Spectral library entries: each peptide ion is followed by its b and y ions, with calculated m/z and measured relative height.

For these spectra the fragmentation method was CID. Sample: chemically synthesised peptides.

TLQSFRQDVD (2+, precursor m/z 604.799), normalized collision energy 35
m/z=215.139; y=6; id=b2 | m/z=233.113; y=5; id=y2 | m/z=316.654; y=2; id=y5(2+) | m/z=343.198; y=7; id=b3 | m/z=367.203; y=3; id=b6(2+) |
m/z=390.188; y=1; id=y6(2+) | m/z=430.230; y=9; id=b4 | m/z=431.233; y=10; id=b7(2+) | m/z=433.704; y=2; id=y7(2+) | m/z=476.199; y=6; id=y4 |
m/z=488.746; y=35; id=b8(2+) | m/z=497.733; y=37; id=y8(2+) | m/z=538.280; y=100; id=b9(2+) | m/z=554.275; y=9; id=y9(2+) | m/z=577.298; y=20; id=b5 |
m/z=632.300; y=12; id=y5 | m/z=733.399; y=11; id=b6 | m/z=779.368; y=13; id=y6 | m/z=861.458; y=9; id=b7 | m/z=866.400; y=25; id=y7 |
m/z=976.485; y=16; id=b8 | m/z=994.459; y=20; id=y8 | m/z=1075.553; y=1; id=b9

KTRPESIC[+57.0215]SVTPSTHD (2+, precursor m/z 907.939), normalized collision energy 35
m/z=271.104; y=10; id=y2 | m/z=372.151; y=11; id=y3 | m/z=386.251; y=10; id=b3 | m/z=459.183; y=6; id=y4 | m/z=502.211; y=2; id=y9(2+) |
m/z=556.236; y=95; id=y5 | m/z=579.800; y=1; id=b10(2+) | m/z=612.346; y=23; id=b5 | m/z=630.324; y=3; id=b11(2+) | m/z=657.284; y=48; id=y6 |
m/z=678.851; y=3; id=b12(2+) | m/z=699.378; y=4; id=b6 | m/z=715.317; y=2; id=y13(2+) | m/z=722.367; y=2; id=b13(2+) | m/z=756.352; y=7; id=y7 |
m/z=772.891; y=6; id=b14(2+) | m/z=793.367; y=10; id=y14(2+) | m/z=812.462; y=16; id=b7 | m/z=841.420; y=100; id=b15(2+) | m/z=843.384; y=58; id=y8 |
m/z=972.493; y=2; id=b8 | m/z=1003.415; y=12; id=y9 | m/z=1059.525; y=4; id=b9 | m/z=1116.499; y=5; id=y10 | m/z=1158.594; y=75; id=b10 |
m/z=1203.531; y=19; id=y11 | m/z=1259.641; y=69; id=b11 | m/z=1356.694; y=2; id=b12 | m/z=1429.626; y=17; id=y13 | m/z=1443.726; y=5; id=b13 |
m/z=1544.774; y=14; id=b14 | m/z=1585.728; y=1; id=y14

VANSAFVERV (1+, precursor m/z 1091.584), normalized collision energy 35
m/z=403.230; y=2; id=y3 | m/z=502.298; y=2; id=y4 | m/z=590.293; y=1; id=b6 | m/z=649.367; y=1; id=y5 | m/z=720.404; y=2; id=y6 |
m/z=807.436; y=3; id=y7 | m/z=921.479; y=1; id=y8 | m/z=974.505; y=13; id=b9 | m/z=992.516; y=100; id=y9